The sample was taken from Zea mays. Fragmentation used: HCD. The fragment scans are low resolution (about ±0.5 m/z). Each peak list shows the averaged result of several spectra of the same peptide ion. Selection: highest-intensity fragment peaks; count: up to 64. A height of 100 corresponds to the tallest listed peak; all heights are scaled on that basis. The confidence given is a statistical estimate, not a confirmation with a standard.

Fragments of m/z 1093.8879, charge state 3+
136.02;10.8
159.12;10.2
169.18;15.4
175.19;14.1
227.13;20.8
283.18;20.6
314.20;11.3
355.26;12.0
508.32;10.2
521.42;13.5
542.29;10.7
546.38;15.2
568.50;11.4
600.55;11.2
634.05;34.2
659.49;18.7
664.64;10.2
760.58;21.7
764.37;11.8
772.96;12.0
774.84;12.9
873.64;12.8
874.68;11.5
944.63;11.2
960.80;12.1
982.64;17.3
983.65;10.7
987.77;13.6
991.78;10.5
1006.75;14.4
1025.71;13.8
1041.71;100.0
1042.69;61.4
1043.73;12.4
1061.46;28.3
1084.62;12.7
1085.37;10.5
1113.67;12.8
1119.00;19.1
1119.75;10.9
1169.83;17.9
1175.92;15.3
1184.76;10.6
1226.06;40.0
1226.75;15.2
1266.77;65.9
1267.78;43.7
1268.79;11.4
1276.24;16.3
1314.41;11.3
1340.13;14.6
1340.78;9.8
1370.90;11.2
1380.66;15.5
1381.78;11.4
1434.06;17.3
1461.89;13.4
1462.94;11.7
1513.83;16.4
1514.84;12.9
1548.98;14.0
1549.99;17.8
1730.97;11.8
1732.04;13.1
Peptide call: DAPESTEVTLDRFPTAPAN[Deamidated]PGAPALTLGSVQR
Assignment confidence: 0.99
Competing matches: n/a
Molecular formula: C142H227N39O50 | Matched intensity: 52% | Order taken from the database: D1-V8, L10-F13, P14-A16, P17-N19, G28-Q31
Fragment assignments: a2 (159.12), b2-18 (169.18), y1 (175.19), y10^2+ (521.42), y5 (546.38), y13^2+ (634.05), y6 (659.49), y7 (760.58), y8 (873.64), y9 (944.63), y10 (1041.71), y10 isotope (1042.69), b21^2+ (1084.62), y12 (1169.83), y23^2+ (1175.92), y24^2+ (1226.06), y13 (1266.77), y13 isotope (1267.78), b13 (1461.89), b13 isotope (1462.94), y16 (1549.99), b16 (1730.97), b16 isotope (1732.04)